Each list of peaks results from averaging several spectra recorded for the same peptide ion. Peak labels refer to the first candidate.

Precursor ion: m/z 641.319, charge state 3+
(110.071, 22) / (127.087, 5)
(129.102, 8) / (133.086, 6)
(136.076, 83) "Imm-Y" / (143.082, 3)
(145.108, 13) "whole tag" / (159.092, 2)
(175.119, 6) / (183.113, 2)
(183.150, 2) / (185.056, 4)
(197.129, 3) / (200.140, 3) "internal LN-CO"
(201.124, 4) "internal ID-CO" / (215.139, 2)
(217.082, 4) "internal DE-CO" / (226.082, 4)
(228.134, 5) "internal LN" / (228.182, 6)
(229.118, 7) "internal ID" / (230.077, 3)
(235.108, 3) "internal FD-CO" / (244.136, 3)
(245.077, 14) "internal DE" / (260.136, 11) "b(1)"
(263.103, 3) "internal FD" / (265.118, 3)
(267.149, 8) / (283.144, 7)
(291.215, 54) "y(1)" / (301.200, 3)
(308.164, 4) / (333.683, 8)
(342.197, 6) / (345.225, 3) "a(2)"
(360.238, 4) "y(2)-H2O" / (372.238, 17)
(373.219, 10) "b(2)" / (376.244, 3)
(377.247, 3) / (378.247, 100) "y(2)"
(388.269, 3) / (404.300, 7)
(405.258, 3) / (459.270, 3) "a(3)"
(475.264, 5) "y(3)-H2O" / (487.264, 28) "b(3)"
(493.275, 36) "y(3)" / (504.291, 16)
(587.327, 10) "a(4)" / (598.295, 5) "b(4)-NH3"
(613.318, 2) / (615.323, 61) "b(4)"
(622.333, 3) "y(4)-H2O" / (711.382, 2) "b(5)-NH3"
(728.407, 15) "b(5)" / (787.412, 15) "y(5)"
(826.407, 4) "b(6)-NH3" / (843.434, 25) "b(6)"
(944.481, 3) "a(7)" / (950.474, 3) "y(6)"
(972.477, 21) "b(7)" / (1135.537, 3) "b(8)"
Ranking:
1. (itraq4)-DLNQIDEYFFDSK(itraq4) [99%]
Mods: an iTRAQ 4-plex tag on the N-terminus and an iTRAQ 4-plex tag on K13
Theoretical neutral mass: 1920.9349 Da
Share of listed intensity explained: 76%
Bonds covered: 11 of 12

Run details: Organism: Plasmodium falciparum. Fragmentation by HCD.